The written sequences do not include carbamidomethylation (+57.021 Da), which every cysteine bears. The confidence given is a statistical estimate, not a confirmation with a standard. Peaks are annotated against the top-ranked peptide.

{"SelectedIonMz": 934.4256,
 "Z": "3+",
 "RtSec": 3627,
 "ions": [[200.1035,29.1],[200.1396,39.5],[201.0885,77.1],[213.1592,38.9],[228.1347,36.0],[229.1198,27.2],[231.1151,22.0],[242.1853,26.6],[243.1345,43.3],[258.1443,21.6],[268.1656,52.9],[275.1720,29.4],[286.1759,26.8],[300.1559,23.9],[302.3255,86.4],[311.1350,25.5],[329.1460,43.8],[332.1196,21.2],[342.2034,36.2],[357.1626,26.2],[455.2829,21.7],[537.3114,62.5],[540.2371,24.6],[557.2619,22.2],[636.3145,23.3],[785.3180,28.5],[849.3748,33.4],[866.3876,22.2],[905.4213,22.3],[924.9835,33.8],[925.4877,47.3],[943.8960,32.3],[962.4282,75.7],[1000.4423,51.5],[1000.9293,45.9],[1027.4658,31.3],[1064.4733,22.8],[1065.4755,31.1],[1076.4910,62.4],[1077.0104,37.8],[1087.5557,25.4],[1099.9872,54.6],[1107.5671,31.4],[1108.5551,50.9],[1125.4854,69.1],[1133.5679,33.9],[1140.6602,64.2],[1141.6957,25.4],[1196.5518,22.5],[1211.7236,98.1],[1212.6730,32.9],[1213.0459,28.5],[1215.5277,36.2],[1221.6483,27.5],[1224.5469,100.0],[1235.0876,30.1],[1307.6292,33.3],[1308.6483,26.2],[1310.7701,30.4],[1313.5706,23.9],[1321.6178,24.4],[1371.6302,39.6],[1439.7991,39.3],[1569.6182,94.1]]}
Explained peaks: no ion series assigned
Hits: none found
Observed mass: 2800.255 Da

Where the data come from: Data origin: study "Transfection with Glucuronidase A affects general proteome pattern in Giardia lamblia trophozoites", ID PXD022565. The sample derives from Giardia duodenalis assemblage B. Recorded for this sample: strain: WBC6; material: trophozoites; genotype: wild type (untransfected); medium: modified TYI-S-33. The digest was prepared with trypsin. Instrument: Q Exactive HF (fragmentation by HCD).